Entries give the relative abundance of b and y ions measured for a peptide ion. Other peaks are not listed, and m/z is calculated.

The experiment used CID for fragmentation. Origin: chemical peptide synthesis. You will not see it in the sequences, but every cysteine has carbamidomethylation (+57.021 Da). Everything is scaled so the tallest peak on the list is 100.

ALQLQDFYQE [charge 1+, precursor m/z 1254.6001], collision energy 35
1107.547: 67 (b9)
1070.479: 8 (y8)
979.488: 100 (b8)
942.420: 15 (y7)
829.336: 11 (y6)
816.425: 54 (b7)
701.278: 6 (y5)
669.357: 12 (b6)
554.330: 12 (b5)
439.182: 3 (y3)
426.271: 8 (b4)

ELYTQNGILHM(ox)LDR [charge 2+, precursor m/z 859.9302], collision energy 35
1544.741: 27 (b13)
1476.726: 7 (y12)
1429.714: 2 (b12)
1316.630: 7 (b11)
1313.663: 13 (y11)
1212.615: 18 (y10)
1169.595: 29 (b10)
1084.557: 47 (y9)
1032.536: 11 (b9)
970.514: 42 (y8)
919.452: 7 (b8)
913.492: 18 (y7)
806.368: 27 (b7)
800.408: 100 (y6)
795.409: 13 (y13++)
772.874: 11 (b13++)
749.346: 13 (b6)
738.867: 87 (y12++)
715.361: 4 (b12++)
687.324: 96 (y5)
658.819: 9 (b11++)
657.335: 42 (y11++)
635.304: 9 (b5)
606.811: 7 (y10++)
585.301: 4 (b10++)
550.265: 36 (y4)
542.782: 9 (y9++)
507.245: 7 (b4)
406.197: 4 (b3)
403.230: 13 (y3)
290.146: 4 (y2)

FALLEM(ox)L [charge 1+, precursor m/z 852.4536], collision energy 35
721.359: 100 (b6)
705.385: 7 (y6)
634.348: 34 (y5)
574.324: 33 (b5)
521.264: 16 (y4)
445.281: 5 (b4)
408.180: 16 (y3)
332.197: 6 (b3)
279.137: 5 (y2)

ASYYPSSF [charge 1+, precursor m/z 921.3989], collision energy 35
763.330: 7 (y6)
756.320: 18 (b7)
669.288: 4 (b6)
600.266: 22 (y5)
582.256: 4 (b5)
485.203: 4 (b4)
437.203: 100 (y4)
340.150: 1 (y3)
322.140: 2 (b3)

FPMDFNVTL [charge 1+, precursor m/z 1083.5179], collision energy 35
952.423: 41 (b8)
936.450: 9 (y8)
851.376: 100 (b7)
839.397: 2 (y7)
752.307: 27 (b6)
708.356: 2 (y6)
638.264: 11 (b5)
593.329: 4 (y5)
491.196: 29 (b4)
446.261: 3 (y4)
376.169: 4 (b3)

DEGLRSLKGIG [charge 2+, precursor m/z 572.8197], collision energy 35
956.516: 8 (b9)
900.562: 25 (y9)
899.495: 42 (b8)
843.541: 1 (y8)
771.400: 44 (b7)
730.457: 5 (y7)
658.315: 4 (b6)
535.304: 61 (b10++)
515.306: 100 (y10++)
487.324: 1 (y5)
478.762: 42 (b9++)
450.251: 34 (b8++)
422.274: 2 (y8++)
415.182: 2 (b4)
386.203: 1 (b7++)
374.240: 9 (y4)
302.098: 8 (b3)
246.145: 3 (y3)
245.077: 8 (b2)
189.123: 1 (y2)

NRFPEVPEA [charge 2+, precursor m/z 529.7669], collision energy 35
788.383: 3 (y7)
743.383: 100 (b6)
644.315: 4 (b5)
641.314: 3 (y6)
485.243: 22 (b8++)
420.722: 9 (b7++)
418.220: 4 (b3)
415.219: 4 (y4)
316.150: 80 (y3)
271.151: 2 (b2)

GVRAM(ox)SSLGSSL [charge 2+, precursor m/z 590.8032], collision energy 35
1049.504: 6 (b11)
1024.509: 10 (y10)
962.472: 67 (b10)
875.440: 45 (b9)
868.408: 24 (y9)
818.419: 93 (b8)
797.371: 7 (y8)
705.335: 31 (b7)
650.336: 15 (y7)
618.303: 18 (b6)
563.304: 37 (y6)
562.292: 7 (y11++)
531.271: 31 (b5)
525.256: 100 (b11++)
512.758: 17 (y10++)
481.740: 23 (b10++)
476.271: 28 (y5)
438.224: 8 (b9++)
409.713: 2 (b8++)
384.235: 7 (b4)
363.187: 11 (y4)
353.171: 1 (b7++)
313.198: 18 (b3)
309.655: 1 (b6++)
306.166: 7 (y3)
219.134: 25 (y2)